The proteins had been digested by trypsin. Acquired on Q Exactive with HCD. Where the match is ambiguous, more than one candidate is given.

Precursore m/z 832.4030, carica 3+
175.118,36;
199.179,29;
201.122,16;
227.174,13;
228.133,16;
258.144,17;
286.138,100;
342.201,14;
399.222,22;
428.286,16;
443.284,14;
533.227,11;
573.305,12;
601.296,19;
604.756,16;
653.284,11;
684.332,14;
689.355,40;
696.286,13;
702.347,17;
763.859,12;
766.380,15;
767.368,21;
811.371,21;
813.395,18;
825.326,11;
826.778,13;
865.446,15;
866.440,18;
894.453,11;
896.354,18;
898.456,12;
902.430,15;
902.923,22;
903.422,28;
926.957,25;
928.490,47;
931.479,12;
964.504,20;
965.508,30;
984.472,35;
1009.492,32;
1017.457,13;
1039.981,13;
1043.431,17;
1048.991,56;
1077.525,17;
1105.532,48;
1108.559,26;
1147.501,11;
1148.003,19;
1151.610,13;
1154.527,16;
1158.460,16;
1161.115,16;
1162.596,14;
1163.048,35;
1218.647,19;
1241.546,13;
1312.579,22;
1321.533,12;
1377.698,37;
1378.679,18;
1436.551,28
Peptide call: (+57.02)-IDIEDGGIVTIASHDGAAAEEAQR, more likely than not
Observed mass: 2494.187 Da
Fragment assignments: 175.118 is y(1), 228.133 is internal GGI, 258.144 is a(2), 286.138 is b(2), 399.222 is b(3), 763.859 is y(15) 2+, 813.395 is y(16) 2+, 902.430 is y(9), 926.957 is y(19) 2+, 984.472 is y(20) 2+, 1017.457 is y(10), 1039.981 is y(21)-H2O 2+, 1048.991 is y(21) 2+, 1105.532 is y(22) 2+, 1163.048 is y(23) 2+, 1241.546 is y(12), 1312.579 is y(13)